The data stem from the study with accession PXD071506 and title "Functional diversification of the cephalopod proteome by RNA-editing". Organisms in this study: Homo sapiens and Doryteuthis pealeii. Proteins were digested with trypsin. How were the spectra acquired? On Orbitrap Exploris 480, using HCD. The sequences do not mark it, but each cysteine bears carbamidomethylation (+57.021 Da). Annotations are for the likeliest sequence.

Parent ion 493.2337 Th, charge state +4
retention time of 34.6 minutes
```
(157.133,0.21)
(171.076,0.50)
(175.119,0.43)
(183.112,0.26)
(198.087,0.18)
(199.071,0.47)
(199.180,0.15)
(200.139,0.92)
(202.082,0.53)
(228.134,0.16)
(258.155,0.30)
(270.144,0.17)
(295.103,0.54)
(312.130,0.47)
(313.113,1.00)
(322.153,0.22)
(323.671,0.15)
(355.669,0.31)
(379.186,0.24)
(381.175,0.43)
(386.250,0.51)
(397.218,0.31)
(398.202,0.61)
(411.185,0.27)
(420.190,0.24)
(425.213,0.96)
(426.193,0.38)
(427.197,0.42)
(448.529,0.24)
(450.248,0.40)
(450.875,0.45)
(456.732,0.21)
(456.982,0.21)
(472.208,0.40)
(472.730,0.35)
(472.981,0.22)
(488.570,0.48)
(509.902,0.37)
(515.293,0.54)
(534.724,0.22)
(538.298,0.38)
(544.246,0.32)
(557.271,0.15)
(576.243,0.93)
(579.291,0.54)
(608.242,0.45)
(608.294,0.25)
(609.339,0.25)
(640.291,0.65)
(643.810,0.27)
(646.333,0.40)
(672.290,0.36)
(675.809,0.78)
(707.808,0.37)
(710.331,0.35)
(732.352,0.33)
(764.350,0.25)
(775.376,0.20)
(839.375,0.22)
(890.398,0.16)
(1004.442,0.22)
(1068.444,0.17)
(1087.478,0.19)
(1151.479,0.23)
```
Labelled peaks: 175.119 -> y1, 198.087 -> b2-18, 199.071 -> b2-17, 200.139 -> AK internal, 202.082 -> SN internal, 228.134 -> NI internal, 258.155 -> y2-64, 312.130 -> b3-18, 313.113 -> b3-17, 322.153 -> y2, 323.671 -> y5-64^2+, 355.669 -> y5^2+, 386.250 -> y3-64, 411.185 -> y6-18^2+, 420.190 -> y6^2+, 425.213 -> b4-18, 426.193 -> b4-17, 448.529 -> y10^3+, 450.248 -> y3, 472.208 -> y11^3+, 509.902 -> y12^3+, 515.293 -> y4-64, 534.724 -> y8^2+, 538.298 -> b5-18, 557.271 -> b10-18^2+, 576.243 -> y9-64^2+, 579.291 -> y4, 608.242 -> y9^2+, 609.339 -> b6-18, 640.291 -> y10-64^2+, 646.333 -> y5-64, 672.290 -> y10^2+, 675.809 -> y11-64^2+, 707.808 -> y11^2+, 710.331 -> y5, 732.352 -> y12-64^2+, 764.350 -> y12^2+, 775.376 -> y6-64, 839.375 -> y6, 890.398 -> y7-64, 1004.442 -> y8-64, 1068.444 -> y8, 1151.479 -> y9-64
Rank 1: QSNILAKM(ox)NDEMEKM(ox)R (very strong)
Mods: oxidation on M8 and oxidation on M15; Chemical formula: C78H136N24O29S3; Precursor mass error: -0.5 ppm; Bond coverage: 11 of 15; Neutral mass: 1968.906 Da; Stretches of unproven order: Q1-I4, N9-D10